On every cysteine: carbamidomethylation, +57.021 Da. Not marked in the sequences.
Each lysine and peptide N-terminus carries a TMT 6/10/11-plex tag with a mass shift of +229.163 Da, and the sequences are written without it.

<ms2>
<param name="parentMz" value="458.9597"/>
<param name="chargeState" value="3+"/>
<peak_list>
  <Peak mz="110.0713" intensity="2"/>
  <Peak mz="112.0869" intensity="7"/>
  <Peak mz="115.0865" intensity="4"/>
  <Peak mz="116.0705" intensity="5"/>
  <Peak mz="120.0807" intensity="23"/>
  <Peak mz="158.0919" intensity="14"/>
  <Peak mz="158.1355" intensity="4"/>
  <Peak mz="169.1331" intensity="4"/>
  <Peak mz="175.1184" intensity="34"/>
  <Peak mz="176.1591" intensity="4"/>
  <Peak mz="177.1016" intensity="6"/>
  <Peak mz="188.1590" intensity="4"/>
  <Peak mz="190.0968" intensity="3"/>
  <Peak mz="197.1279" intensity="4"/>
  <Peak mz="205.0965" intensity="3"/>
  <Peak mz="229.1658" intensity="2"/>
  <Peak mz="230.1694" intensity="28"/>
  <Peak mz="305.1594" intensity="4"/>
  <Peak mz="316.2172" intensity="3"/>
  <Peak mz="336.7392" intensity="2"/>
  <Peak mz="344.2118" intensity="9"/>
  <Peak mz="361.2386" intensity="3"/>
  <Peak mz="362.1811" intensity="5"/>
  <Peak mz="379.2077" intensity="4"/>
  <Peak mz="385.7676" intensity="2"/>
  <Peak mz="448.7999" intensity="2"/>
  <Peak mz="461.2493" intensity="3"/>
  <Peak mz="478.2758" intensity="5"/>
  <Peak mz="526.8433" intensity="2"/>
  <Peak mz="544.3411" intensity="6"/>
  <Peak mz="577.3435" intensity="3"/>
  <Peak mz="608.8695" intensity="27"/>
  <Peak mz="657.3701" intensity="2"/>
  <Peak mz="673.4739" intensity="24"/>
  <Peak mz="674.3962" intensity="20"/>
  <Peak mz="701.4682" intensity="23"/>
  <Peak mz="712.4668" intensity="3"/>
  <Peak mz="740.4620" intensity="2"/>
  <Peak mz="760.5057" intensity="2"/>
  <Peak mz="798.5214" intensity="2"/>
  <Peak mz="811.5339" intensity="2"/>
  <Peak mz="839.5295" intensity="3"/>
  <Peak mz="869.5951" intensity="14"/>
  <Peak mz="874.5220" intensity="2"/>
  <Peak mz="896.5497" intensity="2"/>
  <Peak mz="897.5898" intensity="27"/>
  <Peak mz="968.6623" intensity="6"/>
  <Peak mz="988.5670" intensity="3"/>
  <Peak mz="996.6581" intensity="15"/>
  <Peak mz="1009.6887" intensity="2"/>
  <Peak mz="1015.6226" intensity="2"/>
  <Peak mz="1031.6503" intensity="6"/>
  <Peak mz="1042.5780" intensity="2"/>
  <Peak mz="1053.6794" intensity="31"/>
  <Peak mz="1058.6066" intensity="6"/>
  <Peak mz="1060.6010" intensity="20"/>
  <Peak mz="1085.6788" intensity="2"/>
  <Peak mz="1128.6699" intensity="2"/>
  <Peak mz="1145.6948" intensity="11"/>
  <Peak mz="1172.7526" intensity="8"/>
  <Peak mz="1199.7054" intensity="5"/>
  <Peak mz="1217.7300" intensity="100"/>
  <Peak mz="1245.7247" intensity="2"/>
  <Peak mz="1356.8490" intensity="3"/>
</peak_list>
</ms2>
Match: NKPVVGFR (99%)
Monoisotopic mass: 1373.8549 Da
Mass error: +1.7 ppm
Explained intensity: 56%
Bonds covered: 7 of 7
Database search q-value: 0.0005
Source protein: ZZ-type domain-containing protein (NEMVEDRAFT_v1g85254, A7RKW6)
Residues: 229-236
Species: Nematostella vectensis
Neutral mass: 1373.857 Da
Matched peaks: y1 = 175.1184, b6 = 1053.6794, tag ion = 230.1694, b4 = 897.5898, a2 = 673.4739, imm. F = 120.0807, b2 = 701.4682, y6 = 674.3962, b5 = 996.6581, a4 = 869.5951, y1-NH3 = 158.0919, b1 = 344.2118, imm. R-NH3 = 112.0869, y7 = 1031.6503, a5 = 968.6623, int GF-CO = 177.1016, y4 = 478.2758, y3-NH3 = 362.1811, y2-NH3 = 305.1594, int PV = 197.1279, y3 = 379.2077, int PV-CO = 169.1331, int GF = 205.0965, a1 = 316.2172, y4-NH3 = 461.2493, y5 = 577.3435, b3 = 798.5214, y6-NH3 = 657.3701

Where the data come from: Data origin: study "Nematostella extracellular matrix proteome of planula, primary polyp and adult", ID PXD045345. This sample is of Nematostella vectensis origin. Recorded for this sample: material: decellularized mesoglea (extracellular matrix). Proteins were digested with trypsin. What were the spectra measured on? Q Exactive.